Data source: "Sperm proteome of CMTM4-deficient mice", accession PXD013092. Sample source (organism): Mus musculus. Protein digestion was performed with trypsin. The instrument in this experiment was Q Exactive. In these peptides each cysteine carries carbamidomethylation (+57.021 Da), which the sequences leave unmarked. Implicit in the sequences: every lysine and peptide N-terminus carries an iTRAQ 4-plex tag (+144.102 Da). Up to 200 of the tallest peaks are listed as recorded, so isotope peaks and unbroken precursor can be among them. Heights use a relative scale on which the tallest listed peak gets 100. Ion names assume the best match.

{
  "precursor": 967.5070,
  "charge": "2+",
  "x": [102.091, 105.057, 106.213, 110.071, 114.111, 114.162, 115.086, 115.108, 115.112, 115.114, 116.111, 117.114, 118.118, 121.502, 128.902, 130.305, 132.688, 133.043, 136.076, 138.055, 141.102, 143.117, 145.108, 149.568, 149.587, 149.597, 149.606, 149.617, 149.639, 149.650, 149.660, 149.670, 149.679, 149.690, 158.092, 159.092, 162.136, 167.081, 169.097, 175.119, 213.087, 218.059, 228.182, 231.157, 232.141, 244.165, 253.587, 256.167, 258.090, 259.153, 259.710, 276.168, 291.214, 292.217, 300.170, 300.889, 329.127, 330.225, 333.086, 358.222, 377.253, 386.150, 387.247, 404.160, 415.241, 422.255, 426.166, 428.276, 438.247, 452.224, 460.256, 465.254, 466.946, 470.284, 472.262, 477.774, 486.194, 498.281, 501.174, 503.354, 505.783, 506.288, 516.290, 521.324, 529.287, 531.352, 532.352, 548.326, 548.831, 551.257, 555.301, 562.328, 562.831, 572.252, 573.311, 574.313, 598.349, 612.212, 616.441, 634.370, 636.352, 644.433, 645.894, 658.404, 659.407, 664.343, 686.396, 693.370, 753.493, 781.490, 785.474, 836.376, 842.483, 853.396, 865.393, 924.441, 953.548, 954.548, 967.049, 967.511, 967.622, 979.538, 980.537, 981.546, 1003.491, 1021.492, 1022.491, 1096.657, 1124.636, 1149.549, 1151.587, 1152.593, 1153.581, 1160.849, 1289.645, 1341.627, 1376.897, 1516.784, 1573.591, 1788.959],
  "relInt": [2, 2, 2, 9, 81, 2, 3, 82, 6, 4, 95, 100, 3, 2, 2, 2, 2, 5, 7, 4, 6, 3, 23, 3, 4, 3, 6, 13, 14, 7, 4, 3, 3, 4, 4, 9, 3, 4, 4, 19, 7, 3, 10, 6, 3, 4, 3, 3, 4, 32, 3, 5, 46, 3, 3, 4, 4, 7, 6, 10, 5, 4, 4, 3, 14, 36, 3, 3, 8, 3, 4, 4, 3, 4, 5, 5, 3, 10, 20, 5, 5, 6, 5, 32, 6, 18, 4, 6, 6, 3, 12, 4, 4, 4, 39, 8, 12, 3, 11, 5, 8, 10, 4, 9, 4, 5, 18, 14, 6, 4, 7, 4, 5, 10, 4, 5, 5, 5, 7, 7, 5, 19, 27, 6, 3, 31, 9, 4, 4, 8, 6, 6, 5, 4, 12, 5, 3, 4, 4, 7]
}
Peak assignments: 291.21 is y1; 422.26 is y2; 521.32 is y3; 636.35 is y4; 693.37 is y5; 853.40 is y6; 924.44 is y7; 1021.49 is y8; 1149.55 is y10; 259.15 is b1; 358.22 is b2; 415.24 is b3; 516.29 is b4; 573.31 is b5; 686.40 is b6; 785.47 is b7; 842.48 is b8; 836.38 is y6-17; 1003.49 is y8-18; 498.28 is b4-18; 555.30 is b5-18; 231.16 is a1; 330.23 is a2; 387.25 is a3; 658.40 is a6; 967.51 is parent^2; 141.10 is int. AP-28; 169.10 is int. AP; 218.06 is int. CG; 329.13 is int. PAC; 333.09 is int. CGD; 386.15 is int. PACG; 501.17 is int. PACGD; 133.04 is immonium C(cam); 145.11 is cleaved tag; 114.11 is tag reporter; 115.11 is tag reporter; 115.11 is tag reporter; 115.11 is tag reporter; 116.11 is tag reporter; 117.11 is tag reporter; 118.12 is tag reporter iso1; 292.22 is y1 iso1; 574.31 is b5 iso1; 659.41 is a6 iso1; 1022.49 is y8 iso1
Match: NVGTGLVGAPACGDVMK
Confidence: high, 99%
Modified residues: only the fixed ones; Elemental formula: C76[13C]6H140N22[15N]2O25S2; Monoisotopic mass: 1933.0005 Da; Precursor error: -0.5 ppm; Explained intensity: 62%; Cleavages seen: 16 of 16; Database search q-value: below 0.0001; Source protein: Iron-sulfur cluster assembly enzyme ISCU (Iscu, Q9D7P6); Protein positions: 59-75; Measured neutral mass: 1932.999 Da; Residues the ladder does not order: none